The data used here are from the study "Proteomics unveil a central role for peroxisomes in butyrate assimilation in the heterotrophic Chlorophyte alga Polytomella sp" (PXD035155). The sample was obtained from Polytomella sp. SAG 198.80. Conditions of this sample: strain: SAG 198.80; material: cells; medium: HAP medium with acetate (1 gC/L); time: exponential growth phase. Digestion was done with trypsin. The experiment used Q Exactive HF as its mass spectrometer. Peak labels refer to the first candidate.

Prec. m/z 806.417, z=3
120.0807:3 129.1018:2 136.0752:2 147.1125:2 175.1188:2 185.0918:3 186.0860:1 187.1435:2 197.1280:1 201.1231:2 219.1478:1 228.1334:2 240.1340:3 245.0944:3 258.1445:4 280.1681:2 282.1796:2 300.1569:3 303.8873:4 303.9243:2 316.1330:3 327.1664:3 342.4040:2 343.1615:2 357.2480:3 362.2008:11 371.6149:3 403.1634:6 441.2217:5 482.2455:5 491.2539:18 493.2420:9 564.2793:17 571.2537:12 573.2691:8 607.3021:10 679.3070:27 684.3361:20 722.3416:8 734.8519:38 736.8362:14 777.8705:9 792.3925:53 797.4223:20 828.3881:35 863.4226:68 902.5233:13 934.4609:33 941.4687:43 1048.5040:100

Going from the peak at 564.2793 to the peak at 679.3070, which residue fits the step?
The peaks are 115.0277 apart, matching aspartate (D) with residue mass 115.0269.

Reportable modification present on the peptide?
Yes, modified as follows: oxidation on M5.

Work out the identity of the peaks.
y1 147.11; y3 362.20; y4 493.24; y5 564.28; y6 679.31; y7 792.39; y8 863.42; y9 934.46; y10 1048.50; b3 258.14; b6 573.27; b9 828.39; b10 941.47; y1-H2O 129.10; b3-H2O 240.13; int SP 185.09; int NA 186.09; int LN 228.13; int PM[Oxidation] 245.09; int PAL 282.18; int ALD 300.16; int PM[Oxidation]A 316.13; int ASPA 327.17; int PM[Oxidation]AS 403.16; int PM[Oxidation]ASPA 571.25

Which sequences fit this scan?
SGLPM[Oxidation]ASPALLTTLNAALDAMSQK
ID confidence: firm

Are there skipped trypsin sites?
Count: 0.

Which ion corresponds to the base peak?
m/z 1048.5040, ion y10, the last 10 residues (NAALDAMSQK), charge 1+.